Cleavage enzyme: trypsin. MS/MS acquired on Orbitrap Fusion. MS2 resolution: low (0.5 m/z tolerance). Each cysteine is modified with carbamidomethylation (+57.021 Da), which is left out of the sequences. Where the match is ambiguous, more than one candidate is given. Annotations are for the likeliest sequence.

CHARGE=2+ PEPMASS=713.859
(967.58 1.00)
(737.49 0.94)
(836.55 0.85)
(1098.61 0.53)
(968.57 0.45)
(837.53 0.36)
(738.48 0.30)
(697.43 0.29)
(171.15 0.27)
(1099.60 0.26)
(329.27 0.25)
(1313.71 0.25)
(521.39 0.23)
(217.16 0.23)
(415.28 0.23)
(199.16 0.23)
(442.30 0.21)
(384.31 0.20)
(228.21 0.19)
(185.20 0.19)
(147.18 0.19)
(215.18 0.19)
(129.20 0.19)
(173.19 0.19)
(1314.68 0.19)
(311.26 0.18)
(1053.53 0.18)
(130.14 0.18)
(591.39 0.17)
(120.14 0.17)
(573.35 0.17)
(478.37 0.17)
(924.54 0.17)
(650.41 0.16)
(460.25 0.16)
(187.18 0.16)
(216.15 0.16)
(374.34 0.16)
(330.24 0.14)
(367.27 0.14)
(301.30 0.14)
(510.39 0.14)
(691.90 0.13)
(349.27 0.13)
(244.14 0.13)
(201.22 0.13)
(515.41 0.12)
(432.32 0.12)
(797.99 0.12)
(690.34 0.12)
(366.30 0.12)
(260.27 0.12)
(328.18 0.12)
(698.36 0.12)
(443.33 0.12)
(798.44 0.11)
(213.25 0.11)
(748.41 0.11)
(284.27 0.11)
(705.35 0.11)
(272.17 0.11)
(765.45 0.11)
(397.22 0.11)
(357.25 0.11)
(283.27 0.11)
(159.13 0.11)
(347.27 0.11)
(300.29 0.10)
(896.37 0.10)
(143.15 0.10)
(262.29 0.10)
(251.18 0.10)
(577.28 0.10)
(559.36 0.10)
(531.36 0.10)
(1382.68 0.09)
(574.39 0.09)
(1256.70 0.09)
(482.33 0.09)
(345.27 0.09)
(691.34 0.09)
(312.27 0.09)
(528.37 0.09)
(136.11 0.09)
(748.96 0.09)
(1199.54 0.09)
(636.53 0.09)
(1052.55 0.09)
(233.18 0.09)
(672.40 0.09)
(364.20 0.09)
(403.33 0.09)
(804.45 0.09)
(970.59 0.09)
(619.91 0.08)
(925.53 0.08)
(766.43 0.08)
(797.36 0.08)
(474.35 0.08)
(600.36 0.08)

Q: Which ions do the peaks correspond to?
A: 120.14 = immonium F, 129.20 = y1-H2O, 143.15 = a2, 147.18 = y1, 171.15 = b2, 228.21 = b3, 260.27 = y2, 301.30 = a4, 311.26 = b4-H2O, 329.27 = b4, 357.25 = y3-NH3, 374.34 = y3, 432.32 = a5, 442.30 = b5-H2O, 460.25 = b5, 521.39 = y4, 573.35 = b6-H2O, 591.39 = b6, 600.36 = y10(2+), 650.41 = y5, 672.40 = b7-H2O, 690.34 = b7, 737.49 = y6, 738.48 = y6 isotope, 836.55 = y7, 837.53 = y7 isotope, 967.58 = y8, 968.57 = y8 isotope, 1053.53 = b10, 1098.61 = y9, 1099.60 = y9 isotope, 1199.54 = y10, 1256.70 = y11, 1313.71 = y12, 1314.68 = y12 isotope

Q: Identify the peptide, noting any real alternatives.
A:
#1 LGGTMMVSEFNIK (99%)

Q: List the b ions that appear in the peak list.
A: b2, b3, b4, b5, b6, b7 and b10.